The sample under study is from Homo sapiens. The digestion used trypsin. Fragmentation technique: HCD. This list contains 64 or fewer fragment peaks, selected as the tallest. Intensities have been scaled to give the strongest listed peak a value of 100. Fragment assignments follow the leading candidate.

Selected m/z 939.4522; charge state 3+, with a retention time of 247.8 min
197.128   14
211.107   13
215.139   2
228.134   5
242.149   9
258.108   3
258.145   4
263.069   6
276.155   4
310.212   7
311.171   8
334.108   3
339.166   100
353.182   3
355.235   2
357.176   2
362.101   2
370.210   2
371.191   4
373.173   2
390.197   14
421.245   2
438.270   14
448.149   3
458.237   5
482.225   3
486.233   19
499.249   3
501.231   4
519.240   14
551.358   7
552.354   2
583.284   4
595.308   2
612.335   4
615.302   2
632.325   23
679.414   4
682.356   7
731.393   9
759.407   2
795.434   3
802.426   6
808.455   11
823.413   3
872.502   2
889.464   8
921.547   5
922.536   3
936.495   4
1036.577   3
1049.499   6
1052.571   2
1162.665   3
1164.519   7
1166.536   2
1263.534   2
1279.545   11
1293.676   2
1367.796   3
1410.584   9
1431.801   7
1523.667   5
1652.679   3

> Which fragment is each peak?
276.155 is y2; 390.197 is y3; 519.240 is y4; 632.325 is y5; 731.393 is y6; 802.426 is y7; 889.464 is y8; 1049.499 is y9; 1164.519 is y10; 1279.545 is y11; 1410.584 is y12; 1523.667 is y13; 211.107 is b2; 339.166 is b3; 486.233 is b4; 583.284 is b5; 682.356 is b6; 795.434 is b7; 1036.577 is b9; 1293.676 is b11; 258.145 is y2-H2O; 373.173 is y3-NH3; 501.231 is y4-H2O; 615.302 is y5-NH3; 311.171 is a3; 458.237 is a4; 197.128 is int PV; 228.134 is int VQ; 242.149 is int IQ; 258.108 is int QE; 310.212 is int PVI; 353.182 is int LQE-H2O; 355.235 is int IQL; 357.176 is int LEN; 362.101 is int MDD; 370.210 is int QLQ; 371.191 is int LQE; 438.270 is int PVIQ; 499.249 is int QLQE; 551.358 is int PVIQL; 679.414 is int PVIQLQ

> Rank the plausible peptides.
(-17.03)-QVQFPVIQLQELMDDC(+57.02)SAVLENEK
Est. probability: 0.99

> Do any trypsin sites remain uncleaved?
Missed sites: 0.

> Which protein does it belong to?
Glutamyl-tRNA(Gln) amidotransferase subunit A, mitochondrial (QRSL1, Q9H0R6), residues 497 to 520.

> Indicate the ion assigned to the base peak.
Ion b3 is the peak at m/z 339.166: the first 3 residues (QVQ), charge 1+.